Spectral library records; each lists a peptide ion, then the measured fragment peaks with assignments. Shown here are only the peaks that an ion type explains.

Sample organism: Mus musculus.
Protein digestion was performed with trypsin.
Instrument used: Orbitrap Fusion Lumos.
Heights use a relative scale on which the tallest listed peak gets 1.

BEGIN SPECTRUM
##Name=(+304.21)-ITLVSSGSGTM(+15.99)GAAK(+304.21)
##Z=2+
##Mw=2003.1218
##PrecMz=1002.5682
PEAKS
305.2136 [0.53] <tag ion>
390.3032 [0.58] <a_1>
418.2978 [1.00] <b_1>
451.3187 [0.75] <y_1>
501.3355 [0.07] <b_2-H2O>
519.3453 [0.71] <b_2>
522.3563 [0.47] <y_2>
593.3935 [0.12] <y_3>
604.4340 [0.19] <a_3>
614.4185 [0.21] <b_3-H2O>
632.4293 [0.83] <b_3>
650.4144 [0.42] <y_4>
703.5015 [0.16] <a_4>
731.4974 [0.68] <b_4>
733.4509 [0.17] <y_5-CH4SO>
797.4464 [0.06] <y_5>
800.5230 [0.07] <b_5-H2O>
818.5299 [0.20] <b_5>
834.5009 [0.09] <y_6-CH4SO>
887.5497 [0.10] <b_6-H2O>
891.5253 [0.12] <y_7-CH4SO>
905.5624 [0.07] <b_6>
978.5491 [0.11] <y_8-CH4SO>
1035.5731 [0.23] <y_9-CH4SO>
1042.5458 [0.07] <y_8>
1049.6155 [0.14] <b_8>
1099.5750 [0.07] <y_9>
1106.6343 [0.07] <b_9>
1122.6072 [0.17] <y_10-CH4SO>
1186.6010 [0.07] <y_10>
1207.6843 [0.14] <b_10>
1209.6362 [0.48] <y_11-CH4SO>
1273.6359 [0.16] <y_11>
1290.7219 [0.05] <b_11-CH4SO>
1308.7084 [0.12] <y_12-CH4SO>
1372.7030 [0.06] <y_12>
1421.7932 [0.05] <y_13-CH4SO>
1489.8168 [0.08] <b_14-CH4SO>
1522.8370 [0.09] <y_14-CH4SO>
END SPECTRUM
Est. probability: 99%

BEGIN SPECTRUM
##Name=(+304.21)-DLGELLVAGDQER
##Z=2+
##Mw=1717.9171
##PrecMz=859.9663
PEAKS
158.0918 [0.06] <y_1-NH3>
175.1182 [0.35] <y_1>
244.0921 [0.04] <int DQ>
287.1342 [0.04] <y_2-NH3>
300.1549 [0.05] <int LGE>
304.1611 [0.04] <y_2>
305.2135 [0.12] <tag ion>
413.2389 [0.04] <int LGEL>
414.2088 [0.09] <y_3-H2O>
420.2406 [0.43] <b_1>
432.2192 [1.00] <y_3>
505.3296 [0.04] <a_2>
529.2363 [0.03] <y_4-H2O>
533.3247 [0.12] <b_2>
547.2444 [0.04] <y_4>
587.2406 [0.04] <y_5-NH3>
590.3463 [0.07] <b_3>
604.2673 [0.09] <y_5>
658.2778 [0.05] <y_6-NH3>
675.3043 [0.15] <y_6>
691.3928 [0.08] <a_4>
719.3883 [0.37] <b_4>
757.3464 [0.02] <y_7-NH3>
774.3722 [0.12] <y_7>
804.4751 [0.05] <a_5>
832.4722 [0.34] <b_5>
887.4563 [0.14] <y_8>
917.5593 [0.04] <a_6>
945.5556 [0.37] <b_6>
1000.5395 [0.28] <y_9>
1044.6226 [0.17] <b_7>
1115.6589 [0.08] <b_8>
1129.5829 [0.06] <y_10>
1186.6036 [0.22] <y_11>
1287.7079 [0.11] <b_10>
1299.6884 [0.80] <y_12>
END SPECTRUM
Est. probability: 99%

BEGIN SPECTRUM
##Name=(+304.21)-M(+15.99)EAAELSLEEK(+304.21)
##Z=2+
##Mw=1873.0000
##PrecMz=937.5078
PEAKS
305.2135 [0.48] <tag ion>
451.3190 [1.00] <y_1>
452.2488 [0.18] <b_1>
517.2933 [0.35] <b_2-CH4SO>
580.3611 [0.61] <y_2>
581.2914 [0.20] <b_2>
588.3301 [0.32] <b_3-CH4SO>
652.3287 [0.21] <b_3>
659.3679 [0.37] <b_4-CH4SO>
709.4045 [0.46] <y_3>
723.3659 [0.16] <b_4>
788.4096 [0.63] <b_5-CH4SO>
822.4878 [0.25] <y_4>
852.4099 [0.27] <b_5>
891.5063 [0.08] <y_5-H2O>
901.4942 [0.34] <b_6-CH4SO>
905.5009 [0.45] <p-CH4SO²⁺>
909.5206 [0.54] <y_5>
929.0005 [0.08] <p-NH3²⁺>
965.4963 [0.12] <b_6>
988.5270 [0.26] <b_7-CH4SO>
1022.6041 [0.27] <y_6>
1151.6490 [0.13] <y_7>
1222.6818 [0.13] <y_8>
1230.6519 [0.16] <b_9-CH4SO>
1293.7156 [0.08] <y_9>
1359.6904 [0.09] <b_10-CH4SO>
END SPECTRUM
Est. probability: 99%

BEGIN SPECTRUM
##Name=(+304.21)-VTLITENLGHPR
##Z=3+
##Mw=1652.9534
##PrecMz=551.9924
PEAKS
110.0712 [0.14] <immonium H>
175.1187 [0.16] <y_1>
187.1439 [0.19] <int TL-CO>
197.1283 [0.05] <int TL-H2O>
203.1024 [0.04] <int TE-CO>
215.1387 [0.10] <int TL>
231.0970 [0.07] <int TE>
255.1448 [0.08] <y_2-NH3>
272.1719 [0.25] <y_2>
305.2144 [0.25] <tag ion>
308.1702 [0.05] <int LGH>
404.2829 [0.28] <b_1>
409.2318 [0.11] <y_3>
466.2523 [0.43] <y_4>
487.3204 [0.21] <b_2-H2O>
505.3300 [0.65] <b_2>
546.3216 [0.06] <p-NH3³⁺>
579.3367 [0.12] <y_5>
590.4191 [0.17] <a_3>
600.4044 [0.19] <b_3-H2O>
618.4139 [1.00] <b_3>
693.3780 [0.42] <y_6>
731.4993 [0.33] <b_4>
804.4053 [0.05] <y_7-H2O>
814.5332 [0.08] <b_5-H2O>
822.4203 [0.30] <y_7>
906.4418 [0.10] <y_8-NH3>
923.4676 [0.60] <y_8>
961.5878 [0.05] <b_6>
1036.5581 [0.06] <y_9>
1075.6288 [0.05] <b_7>
END SPECTRUM
Est. probability: 99%

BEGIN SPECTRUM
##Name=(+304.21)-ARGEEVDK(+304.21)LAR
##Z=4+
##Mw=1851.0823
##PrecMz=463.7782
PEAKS
112.0869 [0.13] <immonium R-NH3>
158.0922 [0.22] <y_1-NH3>
175.1188 [1.00] <y_1>
229.1293 [0.10] <y_2-NH3>
246.1559 [0.14] <y_2>
305.2140 [0.51] <tag ion>
348.2560 [0.07] <a_1>
376.2510 [0.23] <b_1>
515.3249 [0.08] <b_2-NH3>
532.3522 [0.12] <b_2>
572.3467 [0.14] <b_3-NH3>
701.3893 [0.15] <b_4-NH3>
718.4153 [0.08] <b_4>
791.5421 [0.30] <y_4>
819.4629 [0.09] <a_5>
830.4304 [0.11] <b_5-NH3>
847.4587 [0.25] <b_5>
906.5671 [0.13] <y_5>
1005.6351 [0.14] <y_6>
1061.5537 [0.48] <b_7>
1134.6791 [0.10] <y_7>
1320.7386 [0.14] <y_9>
1493.8545 [0.19] <b_8>
1578.9459 [0.09] <a_9>
1606.9336 [0.12] <b_9>
END SPECTRUM
Est. probability: 99%